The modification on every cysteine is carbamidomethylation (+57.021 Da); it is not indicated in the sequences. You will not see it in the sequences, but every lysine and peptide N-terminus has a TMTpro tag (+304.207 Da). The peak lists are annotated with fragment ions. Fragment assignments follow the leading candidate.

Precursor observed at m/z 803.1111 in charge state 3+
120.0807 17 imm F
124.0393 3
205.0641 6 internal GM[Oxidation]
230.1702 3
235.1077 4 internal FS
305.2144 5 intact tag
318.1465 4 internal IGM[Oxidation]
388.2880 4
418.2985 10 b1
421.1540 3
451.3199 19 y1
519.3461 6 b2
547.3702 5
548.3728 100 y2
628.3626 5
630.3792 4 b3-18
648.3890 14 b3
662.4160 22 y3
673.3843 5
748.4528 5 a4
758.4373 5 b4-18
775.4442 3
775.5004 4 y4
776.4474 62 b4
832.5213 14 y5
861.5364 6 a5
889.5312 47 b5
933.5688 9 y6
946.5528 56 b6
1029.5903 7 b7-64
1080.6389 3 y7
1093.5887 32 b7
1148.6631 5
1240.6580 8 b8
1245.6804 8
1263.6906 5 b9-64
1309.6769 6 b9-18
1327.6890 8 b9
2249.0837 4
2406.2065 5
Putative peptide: ITEQIGM[Oxidation]FSFTGLNPK
Match confidence: 0.99
Not ruled out: n/a
Modified residues: oxidation on M7 | Formula: C97[13C]14H177N21[15N]4O31S | Error: +0.0 ppm | Bonds covered: 15 of 15 | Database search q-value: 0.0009 | Protein match: Aspartate aminotransferase, cytoplasmic (Got1, P13221) | Order not fixed by the main ion series: none

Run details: The sample comes from Rattus norvegicus. Experimental condition: material: hippocampus; time: young adult (8 weeks old at start); tmt mix: ethanol gavage and water gavage rats; fraction: 15. The digest was prepared with trypsin. For these measurements the instrument was Q Exactive HF.